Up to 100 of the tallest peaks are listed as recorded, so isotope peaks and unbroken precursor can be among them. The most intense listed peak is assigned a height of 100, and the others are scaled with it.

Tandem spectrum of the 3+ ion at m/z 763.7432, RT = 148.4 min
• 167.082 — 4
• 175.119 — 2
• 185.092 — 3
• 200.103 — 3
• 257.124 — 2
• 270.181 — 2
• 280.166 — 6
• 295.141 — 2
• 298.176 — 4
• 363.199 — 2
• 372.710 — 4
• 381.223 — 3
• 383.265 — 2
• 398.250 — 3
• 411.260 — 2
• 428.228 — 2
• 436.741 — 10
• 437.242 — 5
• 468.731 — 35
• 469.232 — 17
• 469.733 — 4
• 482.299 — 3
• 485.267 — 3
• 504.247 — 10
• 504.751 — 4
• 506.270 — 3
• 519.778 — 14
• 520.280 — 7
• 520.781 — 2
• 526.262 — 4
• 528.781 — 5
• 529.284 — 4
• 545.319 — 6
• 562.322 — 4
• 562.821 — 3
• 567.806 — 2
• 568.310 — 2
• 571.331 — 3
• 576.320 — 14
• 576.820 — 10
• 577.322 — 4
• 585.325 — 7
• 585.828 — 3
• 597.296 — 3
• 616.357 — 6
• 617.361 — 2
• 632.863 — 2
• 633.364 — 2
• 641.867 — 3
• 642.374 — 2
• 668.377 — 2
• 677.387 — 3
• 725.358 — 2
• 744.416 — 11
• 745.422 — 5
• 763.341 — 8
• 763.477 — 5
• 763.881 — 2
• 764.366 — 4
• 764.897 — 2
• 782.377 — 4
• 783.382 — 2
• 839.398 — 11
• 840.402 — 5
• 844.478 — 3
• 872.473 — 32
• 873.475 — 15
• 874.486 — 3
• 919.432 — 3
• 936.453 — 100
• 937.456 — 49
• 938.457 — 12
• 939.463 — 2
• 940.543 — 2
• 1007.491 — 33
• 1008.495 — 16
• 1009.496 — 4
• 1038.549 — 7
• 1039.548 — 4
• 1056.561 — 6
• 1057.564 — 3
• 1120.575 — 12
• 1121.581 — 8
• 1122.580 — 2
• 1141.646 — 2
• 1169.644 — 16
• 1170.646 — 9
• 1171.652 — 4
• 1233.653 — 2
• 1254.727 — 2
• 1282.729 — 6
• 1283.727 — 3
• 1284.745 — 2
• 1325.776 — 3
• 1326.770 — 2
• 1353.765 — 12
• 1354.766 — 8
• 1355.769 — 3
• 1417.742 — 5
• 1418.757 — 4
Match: none found

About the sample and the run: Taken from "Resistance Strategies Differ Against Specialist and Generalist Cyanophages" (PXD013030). Proteolysis was carried out with trypsin. Peptides were fragmented with HCD and the spectra were recorded on Q Exactive.